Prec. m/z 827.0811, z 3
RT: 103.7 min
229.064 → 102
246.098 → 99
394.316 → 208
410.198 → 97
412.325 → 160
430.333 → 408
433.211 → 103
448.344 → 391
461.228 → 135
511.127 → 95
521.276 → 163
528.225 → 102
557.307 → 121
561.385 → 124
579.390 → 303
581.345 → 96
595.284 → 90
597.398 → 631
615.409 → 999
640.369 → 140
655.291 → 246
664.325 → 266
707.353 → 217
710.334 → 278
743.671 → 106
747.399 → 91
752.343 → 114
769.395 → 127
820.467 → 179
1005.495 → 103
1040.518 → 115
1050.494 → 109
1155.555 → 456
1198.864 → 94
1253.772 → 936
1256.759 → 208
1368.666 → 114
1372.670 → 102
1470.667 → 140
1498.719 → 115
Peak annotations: [(229.064, "b2-NH3"), (521.276, "y4"), (655.291, "b5"), (707.353, "y5"), (1040.518, "y8"), (1155.555, "y9"), (1368.666, "y11"), (1498.719, "y12-NH3")]
Interpretation: MNFYVLPVFNVDGYIWSWTK
Match confidence: 90%
PTMs: none
Calculated monoisotopic mass: 2478.2082 Da
Explained intensity: 18%
Backbone bonds with an ion: 6 of 19
Protein: Mast cell carboxypeptidase A (Cpa3, P21961)
Protein positions: 205-224
Observed mass: 2478.221 Da
Residues whose order the peaks leave open: M1-V5, L6-F9, N10-V11, G13-I15, S17-K20

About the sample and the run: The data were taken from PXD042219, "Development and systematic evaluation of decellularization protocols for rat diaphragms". Taxonomy: Rattus norvegicus. Protease: trypsin. The instrument used was impact II.